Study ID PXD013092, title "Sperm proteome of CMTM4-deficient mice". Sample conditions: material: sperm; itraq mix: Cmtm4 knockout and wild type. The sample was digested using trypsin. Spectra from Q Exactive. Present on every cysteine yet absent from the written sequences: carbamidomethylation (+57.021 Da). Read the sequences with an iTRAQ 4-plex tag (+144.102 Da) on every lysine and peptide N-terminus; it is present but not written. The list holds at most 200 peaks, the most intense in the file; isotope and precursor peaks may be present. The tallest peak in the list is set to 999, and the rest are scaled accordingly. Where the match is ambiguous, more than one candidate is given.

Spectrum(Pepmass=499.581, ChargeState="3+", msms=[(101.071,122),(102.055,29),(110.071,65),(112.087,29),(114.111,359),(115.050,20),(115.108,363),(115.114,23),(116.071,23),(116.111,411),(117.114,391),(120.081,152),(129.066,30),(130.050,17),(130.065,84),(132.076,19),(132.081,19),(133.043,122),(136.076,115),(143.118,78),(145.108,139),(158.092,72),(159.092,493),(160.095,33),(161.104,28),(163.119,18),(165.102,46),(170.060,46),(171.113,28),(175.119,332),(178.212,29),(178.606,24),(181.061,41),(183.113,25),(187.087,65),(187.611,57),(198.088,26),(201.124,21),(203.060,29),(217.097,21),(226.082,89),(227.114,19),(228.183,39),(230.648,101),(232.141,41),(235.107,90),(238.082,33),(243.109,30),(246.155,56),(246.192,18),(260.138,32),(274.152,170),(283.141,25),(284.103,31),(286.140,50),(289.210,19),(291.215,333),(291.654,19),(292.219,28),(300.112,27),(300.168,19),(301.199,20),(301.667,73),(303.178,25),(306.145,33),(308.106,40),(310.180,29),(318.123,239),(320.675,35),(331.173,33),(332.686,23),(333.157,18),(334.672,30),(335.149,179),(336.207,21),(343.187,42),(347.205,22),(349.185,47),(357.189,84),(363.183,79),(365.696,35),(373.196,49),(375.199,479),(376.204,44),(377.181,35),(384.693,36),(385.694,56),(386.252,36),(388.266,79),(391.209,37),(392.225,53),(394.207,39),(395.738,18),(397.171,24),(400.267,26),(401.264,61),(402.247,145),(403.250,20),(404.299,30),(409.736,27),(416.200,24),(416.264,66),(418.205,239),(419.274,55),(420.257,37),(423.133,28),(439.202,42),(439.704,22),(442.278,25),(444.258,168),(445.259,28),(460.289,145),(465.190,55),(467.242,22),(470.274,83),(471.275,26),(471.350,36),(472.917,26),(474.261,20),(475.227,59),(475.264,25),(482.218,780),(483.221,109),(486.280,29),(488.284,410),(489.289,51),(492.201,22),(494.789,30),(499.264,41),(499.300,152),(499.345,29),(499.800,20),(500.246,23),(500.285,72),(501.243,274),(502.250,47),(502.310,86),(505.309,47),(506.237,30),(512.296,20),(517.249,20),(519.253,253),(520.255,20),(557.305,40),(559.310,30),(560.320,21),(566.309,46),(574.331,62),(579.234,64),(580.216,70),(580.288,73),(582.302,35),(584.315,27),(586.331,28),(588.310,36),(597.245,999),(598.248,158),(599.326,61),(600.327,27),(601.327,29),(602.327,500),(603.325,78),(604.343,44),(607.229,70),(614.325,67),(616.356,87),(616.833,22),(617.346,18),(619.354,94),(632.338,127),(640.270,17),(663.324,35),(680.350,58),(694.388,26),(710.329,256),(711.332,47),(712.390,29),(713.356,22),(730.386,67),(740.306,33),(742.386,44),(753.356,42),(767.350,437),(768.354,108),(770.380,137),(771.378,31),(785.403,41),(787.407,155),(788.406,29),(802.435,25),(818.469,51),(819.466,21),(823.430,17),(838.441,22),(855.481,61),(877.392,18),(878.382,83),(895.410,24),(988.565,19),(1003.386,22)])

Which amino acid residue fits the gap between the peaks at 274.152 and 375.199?
Observed 101.047, residue mass 101.048, matched to threonine (T).

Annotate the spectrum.
101.071 (imm(Q)) | 102.055 (imm(E)) | 112.087 (imm(R-NH3)) | 114.111 (tag reporter) | 115.108 (tag reporter) | 115.114 (tag reporter) | 116.111 (tag reporter) | 117.114 (tag reporter) | 120.081 (imm(F)) | 133.043 (imm(C(cam))) | 143.118 (int(GL-CO)) | 145.108 (intact tag) | 158.092 (y1-NH3) | 171.113 (int(GL)) | 175.119 (y1) | 243.109 (int(NQ)) | 246.155 (a1) | 274.152 (b1) | 286.140 (int(GLD)) | 308.106 (int(FC)) | 318.123 (y2-NH3) | 335.149 (y2) | 347.205 (a2) | 357.189 (b2-H2O) | 375.199 (b2) | 376.204 (b2 M+1) | 423.133 (int(DFC)) | 439.202 (y7-H2O++) | 439.704 (y7-H2O++ M+1) | 460.289 (a3) | 465.190 (y3-NH3) | 470.274 (b3-H2O) | 471.275 (b3-H2O M+1) | 482.218 (y3) | 483.221 (y3 M+1) | 488.284 (b3) | 489.289 (b3 M+1) | 574.331 (a4) | 579.234 (y4-H2O) | 580.216 (y4-NH3) | 584.315 (b4-H2O) | 597.245 (y4) | 598.248 (y4 M+1) | 602.327 (b4) | 603.325 (b4 M+1) | 710.329 (y5) | 711.332 (y5 M+1) | 713.356 (b5-NH3) | 730.386 (b5) | 767.350 (y6) | 768.354 (y6 M+1) | 770.380 (b6-NH3) | 771.378 (b6-NH3 M+1) | 787.407 (b6) | 788.406 (b6 M+1) | 877.392 (y7-H2O) | 878.382 (y7-NH3) | 895.410 (y7)

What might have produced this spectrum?
ETLNQGLDFCR [99%]

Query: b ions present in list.
b1, b2, b3, b4, b5 and b6.